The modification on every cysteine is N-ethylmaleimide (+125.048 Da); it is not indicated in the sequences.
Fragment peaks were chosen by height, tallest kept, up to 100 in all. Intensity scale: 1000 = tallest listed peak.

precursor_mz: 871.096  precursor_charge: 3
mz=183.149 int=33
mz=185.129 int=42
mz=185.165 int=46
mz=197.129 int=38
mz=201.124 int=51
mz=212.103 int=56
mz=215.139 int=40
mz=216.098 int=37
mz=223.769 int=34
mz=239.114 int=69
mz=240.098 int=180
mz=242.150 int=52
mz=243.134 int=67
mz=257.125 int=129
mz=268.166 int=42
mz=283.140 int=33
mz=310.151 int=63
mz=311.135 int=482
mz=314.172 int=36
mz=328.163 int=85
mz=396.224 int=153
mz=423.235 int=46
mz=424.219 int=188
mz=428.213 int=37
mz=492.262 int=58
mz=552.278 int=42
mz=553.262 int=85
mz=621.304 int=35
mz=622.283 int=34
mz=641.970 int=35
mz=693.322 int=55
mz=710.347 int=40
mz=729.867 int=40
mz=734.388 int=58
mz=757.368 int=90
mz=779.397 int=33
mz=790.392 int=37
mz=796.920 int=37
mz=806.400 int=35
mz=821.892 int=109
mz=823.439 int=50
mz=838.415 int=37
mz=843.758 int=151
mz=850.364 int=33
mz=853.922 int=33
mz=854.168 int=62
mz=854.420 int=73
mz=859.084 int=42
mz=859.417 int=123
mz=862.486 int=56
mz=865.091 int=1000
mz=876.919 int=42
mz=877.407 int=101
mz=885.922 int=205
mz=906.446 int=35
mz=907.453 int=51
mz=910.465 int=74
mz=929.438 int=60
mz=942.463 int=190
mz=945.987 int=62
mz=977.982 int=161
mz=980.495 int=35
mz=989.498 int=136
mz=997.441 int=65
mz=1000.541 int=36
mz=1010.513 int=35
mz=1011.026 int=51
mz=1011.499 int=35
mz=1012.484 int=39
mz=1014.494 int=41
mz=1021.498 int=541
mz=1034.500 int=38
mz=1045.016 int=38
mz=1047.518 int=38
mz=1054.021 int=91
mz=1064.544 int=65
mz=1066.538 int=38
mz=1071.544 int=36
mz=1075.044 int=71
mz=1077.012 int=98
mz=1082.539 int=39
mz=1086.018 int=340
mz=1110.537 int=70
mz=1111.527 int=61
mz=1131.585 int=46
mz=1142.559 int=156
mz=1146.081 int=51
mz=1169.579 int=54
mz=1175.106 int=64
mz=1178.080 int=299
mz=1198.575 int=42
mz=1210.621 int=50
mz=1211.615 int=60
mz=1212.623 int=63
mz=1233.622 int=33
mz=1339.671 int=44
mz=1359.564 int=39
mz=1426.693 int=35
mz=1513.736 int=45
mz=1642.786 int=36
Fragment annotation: [(492.262, "y4"), (621.304, "y5"), (734.388, "y6"), (862.486, "y7"), (1064.544, "y9"), (1211.615, "y10"), (1339.671, "y11"), (1426.693, "y12"), (1513.736, "y13"), (757.368, "y13²⁺"), (1642.786, "y14"), (821.892, "y14²⁺"), (885.922, "y15²⁺"), (942.463, "y16²⁺"), (977.982, "y17²⁺"), (1021.498, "y18²⁺"), (1086.018, "y19²⁺"), (1142.559, "y20²⁺"), (1178.080, "y21²⁺"), (257.125, "b2"), (328.163, "b3"), (1000.541, "y9-CH4SO"), (1047.518, "y9-NH3"), (853.922, "y15-CH4SO²⁺"), (876.919, "y15-H2O²⁺"), (877.407, "y15-NH3²⁺"), (910.465, "y16-CH4SO²⁺"), (945.987, "y17-CH4SO²⁺"), (989.498, "y18-CH4SO²⁺"), (1012.484, "y18-H2O²⁺"), (1054.021, "y19-CH4SO²⁺"), (1077.012, "y19-H2O²⁺"), (1146.081, "y21-CH4SO²⁺"), (239.114, "b2-H2O"), (240.098, "b2-NH3"), (310.151, "b3-H2O"), (311.135, "b3-NH3"), (423.235, "b4-H2O"), (424.219, "b4-NH3"), (552.278, "b5-H2O"), (553.262, "b5-NH3"), (710.347, "b7-H2O"), (823.439, "b8-H2O"), (865.091, "parent-H2O³⁺"), (185.129, "internal AL"), (215.139, "internal LE-CO"), (216.098, "internal SQ"), (242.150, "internal LQ"), (243.134, "internal LE"), (314.172, "internal ALE"), (1212.623, "y10 iso1")]
Proposed peptide: QQALESALQESSQFSDKLEGM[Oxidation]LR
Posterior probability: 99%
Alternative assignments: n/a
PTMs: oxidation on M21 | Elemental formula: C109H179N31O41S | Cleavages seen: 17 of 22 | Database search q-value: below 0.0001 | Source protein: Short stop, isoform H (shot, A1Z9J3) | Location: 7189-7211 | Measured neutral mass: 2610.266 Da

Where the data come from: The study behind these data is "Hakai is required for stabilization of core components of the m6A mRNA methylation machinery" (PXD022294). Sample origin: Drosophila melanogaster. Proteins were digested with trypsin. Instrument: Q Exactive Plus (fragmentation by HCD).